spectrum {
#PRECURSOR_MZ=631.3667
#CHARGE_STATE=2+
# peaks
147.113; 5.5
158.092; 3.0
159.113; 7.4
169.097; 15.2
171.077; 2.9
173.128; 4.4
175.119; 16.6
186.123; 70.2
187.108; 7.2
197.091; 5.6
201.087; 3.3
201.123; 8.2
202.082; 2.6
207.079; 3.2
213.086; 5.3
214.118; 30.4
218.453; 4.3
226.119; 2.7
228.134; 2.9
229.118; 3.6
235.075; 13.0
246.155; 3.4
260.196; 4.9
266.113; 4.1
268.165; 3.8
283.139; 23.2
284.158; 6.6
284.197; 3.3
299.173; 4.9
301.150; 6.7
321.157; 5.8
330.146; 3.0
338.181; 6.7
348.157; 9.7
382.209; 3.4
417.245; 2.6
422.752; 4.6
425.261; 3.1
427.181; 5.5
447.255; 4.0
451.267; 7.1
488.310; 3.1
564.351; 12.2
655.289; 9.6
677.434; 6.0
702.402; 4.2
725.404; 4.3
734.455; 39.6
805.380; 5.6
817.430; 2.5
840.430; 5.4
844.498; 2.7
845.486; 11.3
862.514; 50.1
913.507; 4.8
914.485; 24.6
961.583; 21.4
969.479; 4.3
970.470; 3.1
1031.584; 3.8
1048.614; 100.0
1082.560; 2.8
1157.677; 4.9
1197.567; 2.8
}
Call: NVSVQGIIIYR
Posterior probability: 99%
Modified residues: none
Elemental formula: C57H96N16O16
Explained intensity: 70%
Bond coverage: 9 of 10
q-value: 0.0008
Observed mass: 1260.719 Da
Peptide ends: one end was not made by the enzyme
Interpreted peaks:
m/z 158.092: y1-NH3
m/z 159.113: int VS-CO
m/z 169.097: int VS-H2O
m/z 175.119: y1
m/z 186.123: a2
m/z 187.108: int VS
m/z 197.091: b2-NH3
m/z 214.118: b2
m/z 228.134: int VQ
m/z 283.139: b3-H2O
m/z 284.197: int GII
m/z 299.173: int QGI
m/z 301.150: b3
m/z 321.157: y2-NH3
m/z 338.181: y2
m/z 382.209: b4-H2O
m/z 451.267: y3
m/z 564.351: y4
m/z 677.434: y5
m/z 734.455: y6
m/z 845.486: y7-NH3
m/z 862.514: y7
m/z 961.583: y8
m/z 1031.584: y9-NH3
m/z 1048.614: y9

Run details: Origin (species): Homo sapiens. Enzyme used for proteolysis: trypsin. Acquisition was done on Q Exactive HF. Fragment peaks have been charge-reduced to 1+ wherever their charge could be determined.